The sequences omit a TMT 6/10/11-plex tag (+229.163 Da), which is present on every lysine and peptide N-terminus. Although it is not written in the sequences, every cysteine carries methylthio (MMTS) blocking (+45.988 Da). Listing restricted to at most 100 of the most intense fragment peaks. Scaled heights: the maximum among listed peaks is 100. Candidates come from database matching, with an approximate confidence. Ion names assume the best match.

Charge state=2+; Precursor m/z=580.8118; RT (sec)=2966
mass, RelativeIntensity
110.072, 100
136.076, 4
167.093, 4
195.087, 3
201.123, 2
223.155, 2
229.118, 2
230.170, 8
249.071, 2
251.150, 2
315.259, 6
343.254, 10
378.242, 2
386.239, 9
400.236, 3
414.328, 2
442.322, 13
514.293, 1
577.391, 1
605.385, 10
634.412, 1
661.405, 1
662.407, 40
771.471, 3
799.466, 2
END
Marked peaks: 110.07: imm. H; 136.08: imm. Y; 167.09: internal-GH-CO; 195.09: internal-GH; 201.12: internal-LD-CO; 223.16: internal-HL-CO; 229.12: internal-LD; 230.17: tag ion; 249.07: y2; 251.15: internal-HL; 315.26: a1; 343.25: b1; 400.24: b5^2+; 414.33: a2; 442.32: b2; 514.29: b7^2+; 577.39: a3; 605.39: b3; 634.41: a4; 662.41: b4; 771.47: a5; 799.47: b5
Shortlist:
1. IVYGHLDD | almost certain, 99%
Modifications: only the fixed ones
Molecular formula: C50[13C]4H82N11[15N]O16
Calculated monoisotopic mass: 1159.6076 Da
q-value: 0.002
Source protein: Aconitate hydratase, mitochondrial (ACO2, G1TUX2)
Protein positions: 87-94
Neutral mass: 1159.609 Da
Termini: one end was not made by the enzyme

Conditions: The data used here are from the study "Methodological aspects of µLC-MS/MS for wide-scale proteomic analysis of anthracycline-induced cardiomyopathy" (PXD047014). Organism(s): Oryctolagus cuniculus. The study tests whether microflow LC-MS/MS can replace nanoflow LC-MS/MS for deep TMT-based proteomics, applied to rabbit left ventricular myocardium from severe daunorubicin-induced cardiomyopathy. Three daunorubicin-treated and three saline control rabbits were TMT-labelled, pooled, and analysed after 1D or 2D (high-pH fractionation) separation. Conditions of this sample: strain: New Zealand White; material: left ventricular myocardium; tmt channels: daunorubicin-treated and saline control, 3 animals each. The proteins had been digested by trypsin. Precursors were fragmented using HCD; instrument: Q Exactive.